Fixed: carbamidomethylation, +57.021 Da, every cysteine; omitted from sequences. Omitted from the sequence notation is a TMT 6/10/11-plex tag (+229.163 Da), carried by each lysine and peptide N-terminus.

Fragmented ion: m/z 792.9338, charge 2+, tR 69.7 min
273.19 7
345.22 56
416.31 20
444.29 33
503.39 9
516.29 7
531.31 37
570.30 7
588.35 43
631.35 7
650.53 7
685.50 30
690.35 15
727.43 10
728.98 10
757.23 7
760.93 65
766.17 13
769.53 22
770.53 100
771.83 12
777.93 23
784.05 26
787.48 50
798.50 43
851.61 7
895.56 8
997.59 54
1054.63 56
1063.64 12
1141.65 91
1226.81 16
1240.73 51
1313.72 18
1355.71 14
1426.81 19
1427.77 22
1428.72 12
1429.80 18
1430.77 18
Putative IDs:
  DVSGPLPPAYSPR (firm, 99%)
Modifications: only the fixed ones
Molecular formula: C69[13C]4H114N17[15N]O21
Monoisotopic mass: 1583.8510 Da
Precursor mass error: +1.3 ppm
Explained intensity: 65%
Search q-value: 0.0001
Source protein: Valine--tRNA ligase, mitochondrial (VARS2, Q5ST30)
Species: Homo sapiens
Observed mass: 1583.853 Da
Residues whose order the peaks leave open: P8-A9, P12-R13
Annotation:
b1: 345.22
a2: 416.31
b2: 444.29
a3: 503.39
b3: 531.31
b4-H2O: 570.30
b4: 588.35
b5: 685.50
y6: 690.35
y7-H2O: 769.53
prec-H2O^2+: 784.05
y7: 787.48
b6: 798.50
b7: 895.56
y9: 997.59
y10: 1054.63
b9: 1063.64
y11: 1141.65
b10: 1226.81
y12: 1240.73
b11: 1313.72

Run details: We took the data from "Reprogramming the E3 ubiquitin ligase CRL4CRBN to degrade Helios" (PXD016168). The sample under study is from Homo sapiens. Sample conditions: run type: fraction series; strain: Jurkat; material: cells; health: T-cell acute lymphoblastic leukemia cell line; time: 4 hours; tmt channels: vehicle (DMSO) x3, ALV1 1 µM, ALV2 1 µM; fraction: 8. Digestion was done with trypsin. Recorded with CID fragmentation (instrument: Orbitrap Fusion Lumos). Fragments were measured at unit resolution, so match them within 0.5 m/z.